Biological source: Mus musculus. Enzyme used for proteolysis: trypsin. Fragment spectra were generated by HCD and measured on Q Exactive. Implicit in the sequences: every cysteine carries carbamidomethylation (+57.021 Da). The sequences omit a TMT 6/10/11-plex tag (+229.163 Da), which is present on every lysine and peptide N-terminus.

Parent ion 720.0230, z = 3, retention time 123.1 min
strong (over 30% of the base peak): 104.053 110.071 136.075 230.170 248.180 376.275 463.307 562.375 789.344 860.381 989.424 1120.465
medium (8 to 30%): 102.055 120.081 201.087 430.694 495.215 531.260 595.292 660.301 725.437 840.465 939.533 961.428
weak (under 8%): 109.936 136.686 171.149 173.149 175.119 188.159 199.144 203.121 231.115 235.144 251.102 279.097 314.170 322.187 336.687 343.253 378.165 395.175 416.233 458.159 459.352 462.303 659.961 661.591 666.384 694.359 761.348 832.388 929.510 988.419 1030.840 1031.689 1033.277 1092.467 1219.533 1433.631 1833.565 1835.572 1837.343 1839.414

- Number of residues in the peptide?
  It has 15 residues.

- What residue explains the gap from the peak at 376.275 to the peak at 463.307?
  The gap amounts to 87.032; the matching residue is serine (S) at residue mass 87.032.

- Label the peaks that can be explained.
  376.275 → y1 +K
463.307 → y2 +S
562.375 → y3 +V
725.437 → y4 +Y
840.465 → y5 +D
939.533 → y6 +V
416.233 → b2 +GE
531.260 → b3 +D
660.301 → b4 +E
789.344 → b5 +E
860.381 → b6 +A
989.424 → b7 +E
1120.465 → b8 +M
1219.533 → b9 +V
1433.631 → b11 +VD
761.348 → a5
832.388 → a6
961.428 → a7
1092.467 → a8
171.149 → int. VV-CO
199.144 → int. VV
201.087 → int. EA
203.121 → int. MV-CO
231.115 → int. MV
251.102 → int. DY-CO
279.097 → int. DY
314.170 → int. VVD
378.165 → int. VDY
102.055 → imm. E
104.053 → imm. M
136.075 → imm. Y
230.170 → cleaved tag

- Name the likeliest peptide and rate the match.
  GEDEEAEMVVDYVSK (prob. 99%)

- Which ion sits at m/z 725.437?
  m/z: 725.437 | Ion: y4 | Description: the last 4 residues (YVSK), charge 1+